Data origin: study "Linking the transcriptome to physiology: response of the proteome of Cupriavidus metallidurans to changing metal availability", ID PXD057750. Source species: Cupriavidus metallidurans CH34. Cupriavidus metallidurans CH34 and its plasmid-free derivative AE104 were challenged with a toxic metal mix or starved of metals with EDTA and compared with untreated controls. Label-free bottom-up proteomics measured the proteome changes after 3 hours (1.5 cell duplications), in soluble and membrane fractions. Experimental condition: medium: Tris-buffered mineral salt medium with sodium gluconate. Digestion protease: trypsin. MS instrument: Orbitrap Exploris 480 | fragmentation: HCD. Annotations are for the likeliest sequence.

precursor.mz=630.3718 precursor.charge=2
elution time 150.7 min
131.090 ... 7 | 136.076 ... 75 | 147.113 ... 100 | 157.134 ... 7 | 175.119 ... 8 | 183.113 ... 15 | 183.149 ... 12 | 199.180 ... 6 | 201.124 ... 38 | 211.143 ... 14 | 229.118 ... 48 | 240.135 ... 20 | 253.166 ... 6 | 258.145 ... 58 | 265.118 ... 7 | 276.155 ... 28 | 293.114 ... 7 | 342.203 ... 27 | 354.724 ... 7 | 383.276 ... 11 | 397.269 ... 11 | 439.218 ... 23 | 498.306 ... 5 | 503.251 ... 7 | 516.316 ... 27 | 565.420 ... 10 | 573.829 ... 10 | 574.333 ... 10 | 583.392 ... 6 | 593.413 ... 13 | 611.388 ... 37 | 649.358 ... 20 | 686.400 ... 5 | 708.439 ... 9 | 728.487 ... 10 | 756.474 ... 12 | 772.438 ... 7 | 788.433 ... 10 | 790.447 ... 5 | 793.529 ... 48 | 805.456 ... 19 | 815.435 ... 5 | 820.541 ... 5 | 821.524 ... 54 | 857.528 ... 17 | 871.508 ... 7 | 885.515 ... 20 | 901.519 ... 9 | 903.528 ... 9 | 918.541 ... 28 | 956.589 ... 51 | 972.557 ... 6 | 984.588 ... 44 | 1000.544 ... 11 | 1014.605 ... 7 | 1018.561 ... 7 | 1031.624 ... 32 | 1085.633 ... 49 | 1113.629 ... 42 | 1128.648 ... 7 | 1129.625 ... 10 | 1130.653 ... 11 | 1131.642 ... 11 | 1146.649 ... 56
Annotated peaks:
y1 147.113
y2 276.155
y3 439.218
y5 649.358
y6 805.456
y7 918.541
y8 1031.624
y8++ 516.316
y9 1146.649
y9++ 573.829
b2 229.118
b3 342.203
b5 611.388
b6 708.439
b6++ 354.724
b7 821.524
b8 984.588
b9 1113.629
y2-H2O 258.145
y6-NH3 788.433
y7-NH3 901.519
y8-NH3 1014.605
y9-H2O 1128.648
y9-NH3 1129.625
a2 201.124
a5 583.392
a7 793.529
a8 956.589
a9 1085.633
int. PI-CO 183.149
int. PI 211.143
int. YE-CO 265.118
int. YE 293.114
int. LLR 383.276
int. DLLR 498.306
int. PIYE 503.251
Y immonium 136.076
y9++ 13C 574.333
Leading candidate: LDLLRPIYEK
Probability correct: 99%
Competing matches: nothing close
Modifications: none; Chemical formula: C59H98N14O16; Share of listed intensity explained: 81%; Protein's organism: Cupriavidus metallidurans; Observed mass: 1258.729 Da; Termini: one end was not made by the enzyme; Residues whose order the peaks leave open: none